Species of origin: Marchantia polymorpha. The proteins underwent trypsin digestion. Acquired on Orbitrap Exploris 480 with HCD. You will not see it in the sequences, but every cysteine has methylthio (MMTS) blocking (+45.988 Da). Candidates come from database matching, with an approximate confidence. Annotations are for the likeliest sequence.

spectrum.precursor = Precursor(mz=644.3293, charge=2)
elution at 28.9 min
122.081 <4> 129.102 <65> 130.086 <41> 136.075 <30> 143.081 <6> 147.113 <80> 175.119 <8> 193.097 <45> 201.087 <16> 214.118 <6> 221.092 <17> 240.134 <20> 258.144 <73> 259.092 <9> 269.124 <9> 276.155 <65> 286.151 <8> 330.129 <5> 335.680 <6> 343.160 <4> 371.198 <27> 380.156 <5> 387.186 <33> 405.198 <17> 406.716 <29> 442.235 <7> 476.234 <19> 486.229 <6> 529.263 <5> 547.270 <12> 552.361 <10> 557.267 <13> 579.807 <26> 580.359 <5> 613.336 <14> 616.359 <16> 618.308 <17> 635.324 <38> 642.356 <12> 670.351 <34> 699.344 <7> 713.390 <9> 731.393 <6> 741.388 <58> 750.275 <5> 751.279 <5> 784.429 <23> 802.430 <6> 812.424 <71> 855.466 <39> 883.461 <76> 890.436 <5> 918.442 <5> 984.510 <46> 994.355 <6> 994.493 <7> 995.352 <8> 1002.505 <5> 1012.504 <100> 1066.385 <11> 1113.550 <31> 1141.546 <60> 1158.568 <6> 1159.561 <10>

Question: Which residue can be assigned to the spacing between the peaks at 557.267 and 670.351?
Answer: The spacing of 113.084 matches leucine or isoleucine (L/I), whose residue mass is 113.084.

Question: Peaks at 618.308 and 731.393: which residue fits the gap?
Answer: Taking the difference yields 113.085, in agreement with leucine or isoleucine (L/I), residue mass 113.084.

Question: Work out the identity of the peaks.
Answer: 147.113 [y1 +K] | 276.155 [y2 +E] | 405.198 [y3 +E] | 476.234 [y4 +A] | 547.270 [y5 +A] | 618.308 [y6 +A] | 731.393 [y7 +I] | 802.430 [y8 +A] | 1002.505 [y10 +EA] | 579.807 [y11(2+) +R] | 286.151 [b2 +ER] | 486.229 [b4 +EA] | 557.267 [b5 +A] | 670.351 [b6 +I] | 335.680 [b6(2+)] | 741.388 [b7 +A] | 371.198 [b7(2+)] | 812.424 [b8 +A] | 406.716 [b8(2+)] | 883.461 [b9 +A] | 442.235 [b9(2+)] | 1012.504 [b10 +E] | 1141.546 [b11 +E] | 129.102 [y1-H2O] | 130.086 [y1-NH3] | 258.144 [y2-H2O] | 387.186 [y3-H2O] | 529.263 [y5-H2O] | 269.124 [b2-NH3] | 994.493 [b10-H2O] | 642.356 [a6] | 713.390 [a7] | 784.429 [a8] | 855.466 [a9] | 984.510 [a10] | 1113.550 [a11] | 635.324 [parent-H2O(2+)] | 143.081 [AA internal] | 201.087 [EA internal] | 214.118 [AAA internal] | 259.092 [EE internal] | 330.129 [AEE internal] | 343.160 [AAAE internal]

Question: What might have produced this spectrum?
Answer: EREAAIAAAEEK, 99%

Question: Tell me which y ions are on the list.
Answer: y1, y2, y3, y4, y5, y6, y7, y8, y10 and y11.

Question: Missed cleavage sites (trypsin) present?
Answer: No cut occurred after R2, so the count is 1.

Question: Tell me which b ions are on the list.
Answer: b2, b4, b5, b6, b7, b8, b9, b10 and b11.